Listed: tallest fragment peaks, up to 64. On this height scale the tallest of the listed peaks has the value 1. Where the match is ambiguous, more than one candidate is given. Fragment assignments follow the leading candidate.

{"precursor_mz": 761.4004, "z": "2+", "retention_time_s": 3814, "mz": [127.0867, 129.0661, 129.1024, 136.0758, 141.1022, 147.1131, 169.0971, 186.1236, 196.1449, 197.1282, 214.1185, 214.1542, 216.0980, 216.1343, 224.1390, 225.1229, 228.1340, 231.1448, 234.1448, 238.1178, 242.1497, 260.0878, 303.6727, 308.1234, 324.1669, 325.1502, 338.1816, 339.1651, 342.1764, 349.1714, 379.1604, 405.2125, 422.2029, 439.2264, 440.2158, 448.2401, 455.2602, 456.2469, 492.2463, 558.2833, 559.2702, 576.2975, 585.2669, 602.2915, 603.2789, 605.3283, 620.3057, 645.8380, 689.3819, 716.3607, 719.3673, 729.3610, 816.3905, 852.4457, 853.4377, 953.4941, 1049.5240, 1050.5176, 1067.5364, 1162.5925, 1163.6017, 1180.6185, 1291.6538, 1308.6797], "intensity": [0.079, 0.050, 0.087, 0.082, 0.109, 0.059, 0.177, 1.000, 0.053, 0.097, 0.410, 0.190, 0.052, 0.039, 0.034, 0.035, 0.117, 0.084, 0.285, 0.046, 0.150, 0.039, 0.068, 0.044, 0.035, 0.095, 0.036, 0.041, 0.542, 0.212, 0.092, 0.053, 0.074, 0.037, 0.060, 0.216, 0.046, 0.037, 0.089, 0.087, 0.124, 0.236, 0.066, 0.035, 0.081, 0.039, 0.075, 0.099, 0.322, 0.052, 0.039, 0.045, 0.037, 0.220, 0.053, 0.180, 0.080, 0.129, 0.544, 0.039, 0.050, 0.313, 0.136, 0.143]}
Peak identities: y1-H2O at 129.1024; imm(Y) at 136.0758; y1 at 147.1131; a2 at 186.1236; b2 at 214.1185; int. QI-CO at 214.1542; int. NT at 216.0980; y2-H2O at 216.1343; int. VQ at 228.1340; y2 at 234.1448; int. QI at 242.1497; b3-H2O at 324.1669; b3-NH3 at 325.1502; b3 at 342.1764; y3 at 349.1714; int. NTY at 379.1604; int. YLQ at 405.2125; y4 at 448.2401; b4 at 455.2602; int. LQVD at 456.2469; int. INTY at 492.2463; y5-H2O at 558.2833; y5-NH3 at 559.2702; y5 at 576.2975; y11-H2O^2 at 645.8380; y6 at 689.3819; b7-NH3 at 816.3905; y7 at 852.4457; y8 at 953.4941; y9-H2O at 1049.5240; y9-NH3 at 1050.5176; y9 at 1067.5364; y10-NH3 at 1163.6017; y10 at 1180.6185; y11-NH3 at 1291.6538; y11 at 1308.6797
Candidate sequences:
  NVQINTYLQVDSK (near certain, 99%)
Chemical formula: C66H108N18O23; Calculated monoisotopic mass: 1520.7835 Da; Matched intensity: 80%; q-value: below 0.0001; Source protein: Cell division protein FtsX (ftsX, A0AAX1K357); Organism: Streptococcus mutans; Observed mass: 1520.786 Da; Order taken from the database: N1-V2

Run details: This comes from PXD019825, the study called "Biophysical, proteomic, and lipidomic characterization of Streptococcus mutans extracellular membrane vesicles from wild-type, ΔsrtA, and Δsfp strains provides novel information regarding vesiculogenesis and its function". Organism of origin: Streptococcus mutans serotype C. Enzymatic digestion was performed using trypsin. The instrument in this experiment was Q Exactive HF.